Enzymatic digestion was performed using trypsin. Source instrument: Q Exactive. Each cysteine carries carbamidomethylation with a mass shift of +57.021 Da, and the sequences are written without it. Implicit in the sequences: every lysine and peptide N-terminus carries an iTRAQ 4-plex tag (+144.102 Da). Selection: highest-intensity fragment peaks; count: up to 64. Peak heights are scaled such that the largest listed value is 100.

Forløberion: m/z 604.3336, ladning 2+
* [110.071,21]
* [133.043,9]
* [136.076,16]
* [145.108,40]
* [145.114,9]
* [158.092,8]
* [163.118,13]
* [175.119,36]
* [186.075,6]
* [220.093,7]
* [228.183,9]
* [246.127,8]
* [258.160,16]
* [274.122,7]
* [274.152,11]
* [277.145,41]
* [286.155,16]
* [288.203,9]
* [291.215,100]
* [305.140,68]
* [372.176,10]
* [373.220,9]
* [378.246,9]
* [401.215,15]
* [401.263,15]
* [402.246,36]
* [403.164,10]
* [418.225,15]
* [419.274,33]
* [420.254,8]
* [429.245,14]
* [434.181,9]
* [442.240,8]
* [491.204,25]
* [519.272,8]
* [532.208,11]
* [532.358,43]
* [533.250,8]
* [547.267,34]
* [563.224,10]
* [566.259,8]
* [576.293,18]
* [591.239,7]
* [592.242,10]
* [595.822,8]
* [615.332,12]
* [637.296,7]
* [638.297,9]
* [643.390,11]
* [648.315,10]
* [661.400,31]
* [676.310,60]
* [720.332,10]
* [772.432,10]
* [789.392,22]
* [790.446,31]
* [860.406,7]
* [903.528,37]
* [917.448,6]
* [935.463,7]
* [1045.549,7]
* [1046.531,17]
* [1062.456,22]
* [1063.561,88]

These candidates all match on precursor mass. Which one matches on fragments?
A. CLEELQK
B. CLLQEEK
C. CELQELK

Candidate A, CLEELQK. b and y ions that find a matching peak: 12 for A, 7 for B and 7 for C.

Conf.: 99%
Explained peaks:
ion	m/z
imm C(cam)	133.043
tag ion	145.108
a1	277.145
y1	291.215
b1	305.140
internal-LEE	372.176
y2-H2O	401.263
y2-NH3	402.246
b2	418.225
y2	419.274
a3	519.272
y3	532.358
b3	547.267
prec-NH3++	595.822
y4-H2O	643.390
a4	648.315
y4	661.400
b4	676.310
y5-H2O	772.432
b5	789.392
y5	790.446
y6	903.528
b6	917.448